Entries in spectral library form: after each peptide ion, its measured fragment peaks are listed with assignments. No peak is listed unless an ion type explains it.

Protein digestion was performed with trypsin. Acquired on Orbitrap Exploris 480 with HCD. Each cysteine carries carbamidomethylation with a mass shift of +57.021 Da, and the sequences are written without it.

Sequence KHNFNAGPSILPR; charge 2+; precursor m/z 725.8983
    101.107: 4.07 a(1)
    110.071: 29.99 H immonium
    175.119: 14.73 y(1)
    185.092: 8.82 int(PS)
    201.124: 4.06 int(SI)
    252.108: 10.47 int(HN)
    255.145: 5.68 y(2)-NH3
    266.160: 24.28 b(2)
    272.171: 14.98 y(2)
    362.196: 4.29 b(3)-H2O
    380.204: 6.90 b(3)
    385.257: 5.74 y(3)
    653.341: 11.03 y(12)-NH3^2+
    661.851: 100.00 y(12)^2+
    682.428: 9.35 y(6)
    694.336: 5.97 b(6)-H2O
    712.362: 6.50 b(6)
    717.396: 35.81 prec-NH3^2+
    739.447: 21.00 y(7)
    810.484: 14.89 y(8)
    924.526: 23.74 y(9)
    1071.591: 29.45 y(10)
    1168.600: 7.20 y(11)-NH3
    1179.621: 7.60 b(11)
    1185.636: 77.57 y(11)
Match probability: 99%

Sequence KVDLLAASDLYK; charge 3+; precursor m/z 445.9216
    129.102: 62.53 y(1)-H2O
    130.086: 20.34 y(1)-NH3
    136.076: 36.10 Y immonium
    147.113: 49.36 y(1)
    274.102: 13.66 int(ASD)
    310.175: 38.42 y(2)
    316.150: 17.11 int(SDL)
    342.204: 9.96 int(DLL)
    343.198: 18.69 b(3)
    387.188: 11.86 int(ASDL)
    423.259: 21.33 y(3)
    456.281: 100.00 b(4)
    538.285: 23.88 y(4)
    541.372: 19.05 a(5)
    569.366: 59.66 b(5)
    625.318: 78.62 y(5)
    640.402: 31.29 b(6)
    696.354: 78.21 y(6)
    767.393: 70.37 y(7)
Match probability: 99%

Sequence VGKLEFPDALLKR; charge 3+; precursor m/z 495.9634
    120.081: 59.18 F immonium
    129.102: 100.00 a(2)
    157.097: 11.57 b(2)
    175.119: 23.50 y(1)
    185.092: 8.95 int(PD-CO)
    186.123: 34.47 int(GK)
    213.087: 15.32 int(PD)
    215.139: 16.20 int(LE-CO)
    243.133: 19.93 int(LE)
    265.194: 8.92 y(4)^2+
    300.713: 26.78 y(5)^2+
    303.212: 11.22 y(2)
    371.229: 12.05 int(KLE)
    398.279: 11.65 b(4)
    406.752: 56.30 y(7)^2+
    416.297: 38.40 y(3)
    443.935: 13.33 y(11)^3+
    462.941: 16.30 y(12)^3+
    480.286: 26.86 y(8)^2+
    527.318: 10.02 b(5)
    529.382: 24.10 y(4)
    535.801: 9.10 b(10)^2+
    544.805: 9.25 y(9)^2+
    600.419: 31.93 y(5)
    665.394: 9.65 y(11)^2+
    674.387: 20.92 b(6)
    693.908: 23.88 y(12)^2+
    715.445: 32.84 y(6)
    812.497: 59.91 y(7)
    886.463: 8.67 b(8)
    959.563: 14.18 y(8)
    1088.612: 8.89 y(9)
Match probability: 99%